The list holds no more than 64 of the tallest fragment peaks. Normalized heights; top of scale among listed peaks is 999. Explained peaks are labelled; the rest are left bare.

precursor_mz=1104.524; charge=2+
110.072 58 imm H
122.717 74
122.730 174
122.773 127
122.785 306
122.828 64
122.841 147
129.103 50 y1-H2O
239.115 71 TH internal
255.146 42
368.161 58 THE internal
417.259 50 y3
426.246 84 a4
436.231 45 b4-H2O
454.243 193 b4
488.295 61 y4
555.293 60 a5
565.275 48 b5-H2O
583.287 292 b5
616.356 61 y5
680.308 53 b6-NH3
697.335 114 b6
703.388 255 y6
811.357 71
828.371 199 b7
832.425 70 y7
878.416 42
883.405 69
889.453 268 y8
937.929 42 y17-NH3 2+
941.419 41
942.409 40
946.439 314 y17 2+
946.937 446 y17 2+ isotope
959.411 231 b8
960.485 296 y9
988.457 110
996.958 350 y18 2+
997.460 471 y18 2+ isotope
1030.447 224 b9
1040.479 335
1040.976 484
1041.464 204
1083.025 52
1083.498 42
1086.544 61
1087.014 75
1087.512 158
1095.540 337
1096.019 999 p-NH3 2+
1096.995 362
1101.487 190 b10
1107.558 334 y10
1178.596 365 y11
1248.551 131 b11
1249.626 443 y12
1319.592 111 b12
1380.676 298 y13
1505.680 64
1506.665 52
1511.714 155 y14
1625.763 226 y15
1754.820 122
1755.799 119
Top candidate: SKTHENMMAAFAGESQANRK - almost certain, 99%
Modifications: none; Elemental formula: C90H146N30O31S2; Explained intensity: 67%; Bonds covered: 16 of 19; Protein match: Rubrerythrin, putative (DVU_2318, Q729N2); Position in protein: 2-21; Taxon: Nitratidesulfovibrio vulgaris; Order taken from the database: S1-K2, N18-K20

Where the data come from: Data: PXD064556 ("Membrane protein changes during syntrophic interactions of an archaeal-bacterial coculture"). The study covers Nitratidesulfovibrio vulgaris str. Hildenborough and Methanococcus maripaludis S2. Sample details: material: whole cells; medium: CCMA medium, anaerobic, 37 °C; time: stationary phase. Enzyme used for proteolysis: trypsin. Run on Orbitrap Exploris 480, fragmented with HCD.